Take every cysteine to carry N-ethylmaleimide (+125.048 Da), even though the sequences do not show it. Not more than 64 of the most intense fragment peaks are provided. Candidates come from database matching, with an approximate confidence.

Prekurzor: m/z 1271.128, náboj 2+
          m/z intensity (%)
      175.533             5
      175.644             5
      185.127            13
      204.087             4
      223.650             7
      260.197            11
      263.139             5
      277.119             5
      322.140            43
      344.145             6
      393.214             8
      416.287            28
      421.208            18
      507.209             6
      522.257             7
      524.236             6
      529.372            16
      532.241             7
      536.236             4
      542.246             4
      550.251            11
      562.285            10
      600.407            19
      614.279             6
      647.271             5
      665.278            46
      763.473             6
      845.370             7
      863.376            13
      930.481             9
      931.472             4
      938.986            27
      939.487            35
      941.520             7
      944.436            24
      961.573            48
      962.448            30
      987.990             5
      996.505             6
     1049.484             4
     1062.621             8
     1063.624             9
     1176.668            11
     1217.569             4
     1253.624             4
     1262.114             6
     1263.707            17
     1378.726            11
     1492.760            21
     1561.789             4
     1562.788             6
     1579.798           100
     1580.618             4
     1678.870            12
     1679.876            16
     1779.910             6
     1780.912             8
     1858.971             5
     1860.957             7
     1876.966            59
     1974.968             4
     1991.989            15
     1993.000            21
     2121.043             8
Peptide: TGYVEDPTVSNDSNTPTYALGVLK 99%
Formula: C111H173N27O41
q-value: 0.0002
Protein match: Glucose-6-phosphate 1-dehydrogenase (G6pd, P12646)
Location: 325-348
Neutral mass: 2540.241 Da
Peak assignments: y2 +LK (260.20), y4 +GV (416.29), y5 +L (529.37), y6 +A (600.41), y7 +Y (763.47), y9 +PT (961.57), y10 +T (1062.62), y11 +N (1176.67), y12 +S (1263.71), y13 +D (1378.73), y14 +N (1492.76), y15 +S (1579.80), y16 +V (1678.87), y17 +T (1779.91), y18 +P (1876.97), y18²⁺ (938.99), y19 +D (1991.99), y19²⁺ (996.51), y20 +E (2121.04), b3 +TGY (322.14), b4 +V (421.21), b5 +E (550.25), b6 +D (665.28), b8 +PT (863.38), b9 +V (962.45), b10 +S (1049.48), y15-H2O (1561.79), y15-NH3 (1562.79), y18-H2O (1858.97), y18-NH3²⁺ (930.48), y19-NH3 (1974.97), y19-NH3²⁺ (987.99), b5-H2O (532.24), b6-H2O (647.27), b8-H2O (845.37), b9-H2O (944.44), a4 (393.21), a5 (522.26), precursor-H2O²⁺ (1262.11), internal AL (185.13), internal YV (263.14), internal VED (344.15), internal YVED (507.21), internal PTVSND (614.28), y18²⁺ isotope (939.49), y10 isotope (1063.62), y16 isotope (1679.88), y17 isotope (1780.91), y19 isotope (1993.00)

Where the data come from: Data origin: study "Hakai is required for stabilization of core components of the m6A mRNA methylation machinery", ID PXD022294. Source organism: Drosophila melanogaster. S2R+ cells depleted by dsRNA over 6 days, MG132 for 6 h before RIPA lysis; SILAC heavy/light lysates mixed 1:1, in-gel trypsin digestion, C18 StageTips; LC-MS/MS on Q Exactive Plus, MaxQuant quantification. Conditions of this sample: strain: S2R+; material: cells; silac mix: Hakai knockdown (heavy) vs lacZ control knockdown (light), forward. Peptides were produced with trypsin as the protease. Run on Q Exactive Plus, fragmented with HCD.